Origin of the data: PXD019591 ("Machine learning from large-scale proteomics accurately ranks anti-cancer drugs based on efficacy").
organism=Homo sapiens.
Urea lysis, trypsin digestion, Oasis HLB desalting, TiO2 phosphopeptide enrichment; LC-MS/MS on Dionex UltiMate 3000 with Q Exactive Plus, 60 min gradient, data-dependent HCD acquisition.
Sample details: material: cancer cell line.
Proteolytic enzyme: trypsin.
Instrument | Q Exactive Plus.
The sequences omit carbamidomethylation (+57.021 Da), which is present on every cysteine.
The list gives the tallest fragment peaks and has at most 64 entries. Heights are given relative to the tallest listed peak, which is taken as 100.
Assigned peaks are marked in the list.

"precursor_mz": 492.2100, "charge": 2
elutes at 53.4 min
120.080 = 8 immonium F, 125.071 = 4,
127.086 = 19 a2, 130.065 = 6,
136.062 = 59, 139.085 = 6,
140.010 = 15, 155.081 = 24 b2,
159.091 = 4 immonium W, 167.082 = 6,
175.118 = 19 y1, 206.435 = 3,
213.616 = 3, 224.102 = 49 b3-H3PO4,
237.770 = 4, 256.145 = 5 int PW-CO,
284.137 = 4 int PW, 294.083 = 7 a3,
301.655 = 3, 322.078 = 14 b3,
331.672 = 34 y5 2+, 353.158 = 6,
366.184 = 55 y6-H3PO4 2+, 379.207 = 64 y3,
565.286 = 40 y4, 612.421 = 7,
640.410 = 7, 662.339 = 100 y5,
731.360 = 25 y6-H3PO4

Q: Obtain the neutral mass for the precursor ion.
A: 982.405 Da, i.e. (m/z − 1.00728) × 2.

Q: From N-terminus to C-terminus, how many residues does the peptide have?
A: Residues: 8.

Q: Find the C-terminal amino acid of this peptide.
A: R, that is, arginine.

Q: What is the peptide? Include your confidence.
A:
- GPS(ph)PWGFR (0.99)